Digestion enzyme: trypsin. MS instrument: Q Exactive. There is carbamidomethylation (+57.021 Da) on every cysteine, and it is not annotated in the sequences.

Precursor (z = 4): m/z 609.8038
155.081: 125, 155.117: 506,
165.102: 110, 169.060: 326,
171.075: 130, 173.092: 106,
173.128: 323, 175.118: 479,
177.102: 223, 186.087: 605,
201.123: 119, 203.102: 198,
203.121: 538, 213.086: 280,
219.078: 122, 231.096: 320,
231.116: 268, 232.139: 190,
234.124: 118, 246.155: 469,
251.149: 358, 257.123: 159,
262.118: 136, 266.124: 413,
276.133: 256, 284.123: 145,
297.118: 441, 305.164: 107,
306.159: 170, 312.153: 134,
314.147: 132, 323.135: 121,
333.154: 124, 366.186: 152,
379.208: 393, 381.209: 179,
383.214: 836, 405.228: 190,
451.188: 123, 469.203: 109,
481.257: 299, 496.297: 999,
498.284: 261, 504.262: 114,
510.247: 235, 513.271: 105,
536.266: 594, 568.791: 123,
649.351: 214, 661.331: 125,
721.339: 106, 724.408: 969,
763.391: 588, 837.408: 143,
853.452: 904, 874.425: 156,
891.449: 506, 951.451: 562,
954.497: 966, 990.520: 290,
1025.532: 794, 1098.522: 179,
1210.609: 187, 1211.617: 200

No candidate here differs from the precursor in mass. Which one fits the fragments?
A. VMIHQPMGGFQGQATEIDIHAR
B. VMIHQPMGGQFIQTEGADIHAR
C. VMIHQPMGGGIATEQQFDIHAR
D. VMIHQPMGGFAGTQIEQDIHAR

A. Ion matches (b and y): 16 for A, 10 for B, 9 for C and 11 for D.

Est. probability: 99%
Interpreted peaks: 496.297: y4, 724.408: y6, 954.497: y8, 853.452: y7, 383.214: y3, 1025.532: y9, 186.087: int QG, 951.451: b9, 203.121: a2, 175.118: y1, 246.155: y2, 266.124: int HQ, 379.208: int IHQ, 251.149: int IH, 231.096: int TE, 481.257: b4, 213.086: int TE-18, 231.116: b2, 276.133: int FQ, 510.247: int MIHQ, 1211.617: y11 iso1, 203.102: int TE-28, 1210.609: y11, 1098.522: b10, 257.123: int GQA, 366.186: y3-17, 837.408: b7, 262.118: int GGF, 314.147: int QGQ, 155.081: int AT-18, 661.331: y12-17^2+, 333.154: int GFQ, 568.791: y10-17^2+, 504.262: y9-18^2+, 305.164: b5^2+, 173.092: int AT, 513.271: y9^2+